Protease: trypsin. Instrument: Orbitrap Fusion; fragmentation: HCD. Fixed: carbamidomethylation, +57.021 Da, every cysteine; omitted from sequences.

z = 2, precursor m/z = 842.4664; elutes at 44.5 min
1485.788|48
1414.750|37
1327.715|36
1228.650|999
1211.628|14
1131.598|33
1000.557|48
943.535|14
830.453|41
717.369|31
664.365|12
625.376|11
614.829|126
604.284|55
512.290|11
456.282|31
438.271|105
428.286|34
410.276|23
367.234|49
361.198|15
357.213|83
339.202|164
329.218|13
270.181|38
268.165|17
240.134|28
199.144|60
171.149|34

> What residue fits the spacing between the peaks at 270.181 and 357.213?
The gap amounts to 87.032; the matching residue is serine (S) at residue mass 87.032.

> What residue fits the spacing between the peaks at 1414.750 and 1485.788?
Gap: 71.038 | Match: alanine (A) | Residue mass: 71.037

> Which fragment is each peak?
y2 (361.198), y5 (604.284), y6 (717.369), y7 (830.453), y8 (943.535), y9 (1000.557), y10 (1131.598), y11 (1228.650), y11++ (614.829), y12 (1327.715), y12++ (664.365), y13 (1414.750), y14 (1485.788), b2 (199.144), b3 (270.181), b4 (357.213), b5 (456.282), y11-NH3 (1211.628), b4-H2O (339.202), b5-H2O (438.271), a2 (171.149), a4 (329.218), a5 (428.286), int PMGLL (512.290), int PMGLLI (625.376)

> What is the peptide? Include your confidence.
VVASVPMGLLIGGEWR
Chance of being right: 99%
Alternatives: -

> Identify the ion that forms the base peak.
The annotation at m/z 1228.650 is y11, which stands for the last 11 residues (PMGLLIGGEWR), charge 1+.

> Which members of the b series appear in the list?
b2, b3, b4 and b5.

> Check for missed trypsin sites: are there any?
No site was missed.

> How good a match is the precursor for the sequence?
Since the calculated m/z is 842.4662, the error works out to +0.3 ppm.